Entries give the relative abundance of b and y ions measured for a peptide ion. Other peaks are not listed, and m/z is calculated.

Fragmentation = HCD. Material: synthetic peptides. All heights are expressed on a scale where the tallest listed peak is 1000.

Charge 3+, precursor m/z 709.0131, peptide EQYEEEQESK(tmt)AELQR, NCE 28
934.465|1000 = y13²⁺
788.412|710 = y11²⁺
723.891|670 = y10²⁺
852.934|560 = y12²⁺
659.370|410 = y9²⁺
530.819|340 = y7²⁺
595.341|300 = y8²⁺
258.108|240 = b2
416.262|140 = y3
616.341|140 = y5
487.303|100 = y6²⁺
545.304|80 = y4
175.119|60 = y1
303.178|50 = y2
421.172|40 = b3
550.214|20 = b4
679.257|20 = b5

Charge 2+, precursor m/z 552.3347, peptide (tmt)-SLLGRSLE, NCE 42
378.750|1000 = b5²⁺
430.286|1000 = b2
543.370|970 = b3
317.202|570 = b1
600.392|540 = b4
422.266|410 = b6²⁺
148.060|390 = y1
674.383|290 = y6
261.145|260 = y2
787.467|250 = y7
561.299|230 = y5
478.808|170 = b7²⁺
504.278|80 = y4
348.177|40 = y3

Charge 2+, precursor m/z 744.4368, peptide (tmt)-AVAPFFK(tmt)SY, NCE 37
1017.561|1000 = y6
400.276|880 = b2
471.313|790 = b3
301.207|730 = b1
1088.598|400 = y7
773.440|270 = y4
626.371|240 = y3
610.384|190 = b7²⁺
1187.666|180 = y8
715.434|150 = b5
862.502|130 = b6
920.508|130 = y5
653.900|90 = b8²⁺
568.366|40 = b4
509.284|20 = y6²⁺

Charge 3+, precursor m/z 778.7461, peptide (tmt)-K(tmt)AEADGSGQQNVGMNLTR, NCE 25
487.290|1000 = b5²⁺
691.356|333 = y6
772.907|333 = b11²⁺
822.441|333 = b12²⁺

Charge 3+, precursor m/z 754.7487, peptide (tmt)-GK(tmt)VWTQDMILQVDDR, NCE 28
290.146|1000 = y2
637.369|808 = b7²⁺
759.431|500 = b9²⁺
702.889|461 = b8²⁺
175.119|423 = y1
987.050|385 = b13²⁺
465.302|231 = b4²⁺
815.973|231 = b10²⁺
515.826|154 = b5²⁺
579.855|154 = b6²⁺
745.384|154 = y6
880.003|154 = b11²⁺
989.508|154 = y8
1044.564|154 = b14²⁺
372.263|115 = b3²⁺
632.300|77 = y5
858.468|77 = y7
929.537|77 = b12²⁺
322.728|38 = b2²⁺
405.173|38 = y3
504.241|38 = y4
1104.535|38 = y9

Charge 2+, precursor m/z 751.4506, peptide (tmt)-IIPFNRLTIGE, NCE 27
1046.563|1000 = y9
456.338|590 = b2
1159.647|430 = y10
343.254|370 = b1
677.924|230 = b10²⁺
649.413|180 = b9²⁺
592.871|70 = b8²⁺
485.805|50 = b6²⁺
542.347|30 = b7²⁺
949.510|30 = y8
205.082|20 = y2
318.166|20 = y3
419.214|20 = y4
814.502|20 = b5

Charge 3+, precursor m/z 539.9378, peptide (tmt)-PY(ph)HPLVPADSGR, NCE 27
602.289|1000 = y6
508.762|850 = b6²⁺
459.228|670 = b5²⁺
707.312|380 = b3
456.251|260 = y9²⁺
701.358|260 = y7
301.648|180 = y6²⁺
319.172|160 = y3
354.159|160 = b3²⁺
402.686|80 = b4²⁺
650.320|70 = b9²⁺
1016.517|50 = b6
351.182|40 = y7²⁺
911.495|40 = y9
505.237|30 = y5
175.119|20 = y1
434.199|20 = y4
814.442|20 = y8
917.448|20 = b5
570.253|10 = b2
592.807|10 = b8²⁺

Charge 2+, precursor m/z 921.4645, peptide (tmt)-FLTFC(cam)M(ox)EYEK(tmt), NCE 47
377.239|1000 = b1
490.323|450 = b2
376.276|320 = y1
591.370|270 = b3
505.318|120 = y2
668.382|90 = y3
738.439|80 = b4
898.469|40 = b5
797.424|30 = y4

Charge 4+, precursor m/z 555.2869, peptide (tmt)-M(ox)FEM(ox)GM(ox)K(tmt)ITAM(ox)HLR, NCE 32
744.382|1000 = y6
524.274|720 = b2
653.317|690 = b3
643.334|570 = y5
709.894|540 = y10²⁺
607.866|470 = y8²⁺
377.206|330 = b1
425.262|260 = y3
572.297|230 = y4
372.695|210 = y6²⁺
783.412|170 = y11²⁺
175.119|160 = y1
857.373|140 = b5
857.466|130 = y7
288.203|120 = y2
800.352|110 = b4
522.610|100 = y11³⁺
322.171|80 = y5²⁺
473.599|80 = y10³⁺
737.879|80 = b8²⁺
213.135|60 = y3²⁺
286.652|60 = y4²⁺
429.237|50 = y7²⁺
788.403|30 = b9²⁺
823.921|30 = b10²⁺
405.580|20 = y8³⁺
614.647|20 = y13³⁺
897.439|20 = b11²⁺
565.625|10 = y12³⁺
847.933|10 = y12²⁺

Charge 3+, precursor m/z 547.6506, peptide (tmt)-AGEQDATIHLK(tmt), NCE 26
313.713|1000 = y3²⁺
489.360|850 = y2
626.419|825 = y3
576.796|700 = b9²⁺
376.276|575 = y1
456.297|550 = y6²⁺
730.357|500 = b5
1015.526|500 = b8
902.442|450 = b7
633.338|275 = b10²⁺
370.255|200 = y4²⁺
801.394|175 = b6
420.779|100 = y5²⁺
739.503|100 = y4
487.271|75 = b3
615.330|50 = b4
840.550|50 = y5
670.872|25 = y10²⁺

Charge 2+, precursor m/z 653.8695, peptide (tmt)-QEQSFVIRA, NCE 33
609.346|1000 = b8²⁺
948.499|682 = b6
949.510|500 = y8
358.229|455 = b1
849.430|455 = b5
487.271|409 = b2
820.468|318 = y7
702.362|273 = b4
1061.583|182 = b7
246.156|136 = y2
615.330|136 = b3
692.409|136 = y6
359.240|91 = y3
458.309|45 = y4
475.259|45 = y8²⁺
605.377|45 = y5

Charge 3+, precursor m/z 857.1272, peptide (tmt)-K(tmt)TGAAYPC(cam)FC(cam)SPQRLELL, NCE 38
444.289|1000 = b5²⁺
408.771|630 = b4²⁺
525.821|620 = b6²⁺
887.571|350 = b5
868.525|210 = y7
1050.635|210 = b6
816.534|190 = b4
1519.740|170 = y12
1115.588|160 = y9
373.252|150 = b3²⁺
955.557|150 = y8
1262.656|140 = y10
654.363|120 = b8²⁺
587.428|110 = b1
1422.687|90 = y11
643.414|50 = y5
245.186|40 = y2
132.102|30 = y1
294.218|30 = b1²⁺
478.282|30 = y8²⁺
574.347|30 = b7²⁺
727.897|30 = b9²⁺
745.497|30 = b3
807.912|30 = b10²⁺
344.742|20 = b2²⁺
688.476|20 = b2

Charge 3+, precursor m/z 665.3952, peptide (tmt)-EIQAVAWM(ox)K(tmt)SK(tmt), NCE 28
359.213|1000 = b1
577.344|700 = y5²⁺
841.498|680 = b6
612.862|660 = y6²⁺
818.486|640 = y10²⁺
671.393|580 = b4
761.944|520 = y9²⁺
600.355|490 = b3
770.461|490 = b5
472.297|430 = b2
463.308|420 = y2
662.397|390 = y7²⁺
697.915|370 = y8²⁺
766.439|330 = b9²⁺
376.276|310 = y1
410.786|260 = y3²⁺
484.304|250 = y4²⁺
809.955|180 = b10²⁺
820.566|180 = y3